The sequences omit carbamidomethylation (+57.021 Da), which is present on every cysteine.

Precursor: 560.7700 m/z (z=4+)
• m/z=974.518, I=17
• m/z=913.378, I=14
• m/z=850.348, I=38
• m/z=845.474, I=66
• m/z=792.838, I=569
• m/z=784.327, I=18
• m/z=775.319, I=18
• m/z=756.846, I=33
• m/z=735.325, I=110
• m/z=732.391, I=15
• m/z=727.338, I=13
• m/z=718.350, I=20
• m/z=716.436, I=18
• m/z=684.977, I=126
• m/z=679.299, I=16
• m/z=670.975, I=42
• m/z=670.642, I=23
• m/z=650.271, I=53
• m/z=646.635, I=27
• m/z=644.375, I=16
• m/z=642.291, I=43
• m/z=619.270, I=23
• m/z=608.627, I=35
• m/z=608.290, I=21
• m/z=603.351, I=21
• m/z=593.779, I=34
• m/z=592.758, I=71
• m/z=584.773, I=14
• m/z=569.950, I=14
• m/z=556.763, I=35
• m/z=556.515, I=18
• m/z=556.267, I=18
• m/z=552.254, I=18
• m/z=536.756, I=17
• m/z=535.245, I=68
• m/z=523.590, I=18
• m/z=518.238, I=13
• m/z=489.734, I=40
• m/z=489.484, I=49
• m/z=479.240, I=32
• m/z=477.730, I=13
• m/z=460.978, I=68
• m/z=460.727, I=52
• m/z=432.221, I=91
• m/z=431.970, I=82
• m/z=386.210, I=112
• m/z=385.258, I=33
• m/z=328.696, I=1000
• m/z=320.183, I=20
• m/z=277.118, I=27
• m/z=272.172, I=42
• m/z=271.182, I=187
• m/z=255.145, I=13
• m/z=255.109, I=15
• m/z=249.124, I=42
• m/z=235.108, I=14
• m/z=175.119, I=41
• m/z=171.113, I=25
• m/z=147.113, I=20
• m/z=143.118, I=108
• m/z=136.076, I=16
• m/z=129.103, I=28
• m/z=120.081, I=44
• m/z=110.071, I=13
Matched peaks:
  175.119 y1 +R
  272.172 y2 +P
  385.258 y3 +I
  271.182 y4++ +R
  328.696 y5++ +D
  386.210 y6++ +D
  479.240 y8++ +AD
  536.756 y9++ +N(deam)
  523.590 y13+++
  489.484 y16++++ +DDR
  518.238 y17++++ +D
  171.113 b2 +GL
  584.773 b10++
  642.291 b11++ +N(deam)
  735.325 b13++ +AD
  792.838 b14++ +D
  850.348 b15++ +D
  619.270 b16+++ +R
  255.145 y2-NH3
  320.183 y5-NH3++
  784.327 b14-NH3++
  143.118 a2
  556.267 precursor-H2O++++
  556.515 precursor-NH3++++
  489.734 y16++++ 13C
  556.763 precursor-NH3++++ 13C
Leading candidate: GLDDDRGPWRN(deam)ADDDRIPR - 0.99
Chemical formula: C92H142N32O34
Calculated mass: 2239.0366 Da
Precursor error: +6.4 ppm
Share of listed intensity explained: 67%
Backbone bonds with an ion: 11 of 18
From protein: Eukaryotic translation initiation factor 3 subunit A (EIF3A, Q14152)
Residues: 1112-1130
Residues the ladder does not order: G1-L2, D4-R6, G7-R10, A12-D13

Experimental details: The sample originates from Homo sapiens. Proteins were subjected to digestion with trypsin. The technique used to fragment the peptides was HCD.